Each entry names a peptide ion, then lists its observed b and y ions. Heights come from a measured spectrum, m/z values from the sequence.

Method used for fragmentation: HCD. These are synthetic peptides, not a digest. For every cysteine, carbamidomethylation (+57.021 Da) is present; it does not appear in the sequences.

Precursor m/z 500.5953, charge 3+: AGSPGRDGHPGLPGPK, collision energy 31
129.07 11 b2
147.11 7 y1
216.10 9 b3
244.17 10 y2
301.19 8 y3
333.20 100 y7++
398.24 46 y4
401.73 1 y8++
418.19 31 b9++
430.24 11 y9++
466.72 2 b10++
495.23 10 b11++
511.32 5 y5
551.77 13 b12++
568.35 22 y6
594.32 8 y12++
628.81 23 b14++
641.30 18 b7
642.84 55 y13++
665.40 91 y7
677.34 2 b15++
686.36 16 y14++
698.32 13 b8
714.87 28 y15++
835.38 44 b9
974.51 1 y10

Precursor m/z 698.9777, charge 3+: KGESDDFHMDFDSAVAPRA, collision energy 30
186.12 9 b2
315.17 9 b3
343.21 35 y3
414.25 62 y4
458.69 82 b8++
513.31 55 y5
517.23 6 b5
524.21 14 b9++
581.73 85 b10++
584.35 40 y6
632.25 48 b6
655.26 13 b11++
658.81 37 y12++
671.38 100 y7
712.77 58 b12++
732.34 34 y13++
756.29 17 b13++
779.32 66 b7
786.41 66 y8
789.85 8 y14++
791.81 12 b14++
847.37 9 y15++
890.88 15 y16++
916.38 23 b8
933.48 55 y9
955.40 8 y17++
983.92 74 y18++
1048.51 69 y10
1179.55 55 y11

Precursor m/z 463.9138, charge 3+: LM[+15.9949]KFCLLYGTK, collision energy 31
147.11 36 y1
195.11 3 b3++
234.63 5 y4++
248.16 15 y2
261.13 8 b2
305.18 47 y3
348.66 6 b5++
405.21 8 b6++
468.25 100 y4
536.29 5 b4
565.31 25 y9++
581.33 52 y5
638.83 58 y10++
694.41 18 y6
696.32 10 b5
809.40 15 b6
854.44 21 y7
1001.51 24 y8